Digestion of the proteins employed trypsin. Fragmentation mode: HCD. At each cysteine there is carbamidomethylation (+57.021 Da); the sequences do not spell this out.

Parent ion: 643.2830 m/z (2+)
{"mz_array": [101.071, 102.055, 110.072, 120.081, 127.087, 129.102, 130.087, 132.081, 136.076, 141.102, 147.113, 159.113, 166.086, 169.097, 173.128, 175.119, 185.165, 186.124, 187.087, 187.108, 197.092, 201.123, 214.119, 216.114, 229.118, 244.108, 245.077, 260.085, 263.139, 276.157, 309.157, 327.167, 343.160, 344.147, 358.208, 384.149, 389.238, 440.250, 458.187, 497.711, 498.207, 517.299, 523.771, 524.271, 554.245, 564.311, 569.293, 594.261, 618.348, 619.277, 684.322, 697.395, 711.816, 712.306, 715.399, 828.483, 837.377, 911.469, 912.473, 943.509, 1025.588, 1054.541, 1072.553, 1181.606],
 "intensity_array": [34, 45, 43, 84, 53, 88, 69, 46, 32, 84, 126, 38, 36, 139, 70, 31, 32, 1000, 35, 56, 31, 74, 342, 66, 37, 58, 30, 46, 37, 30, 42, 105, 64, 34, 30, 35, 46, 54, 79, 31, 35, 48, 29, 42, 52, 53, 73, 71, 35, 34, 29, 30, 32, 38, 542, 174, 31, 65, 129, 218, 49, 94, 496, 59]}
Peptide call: not identified
Neutral mass: 1284.551 Da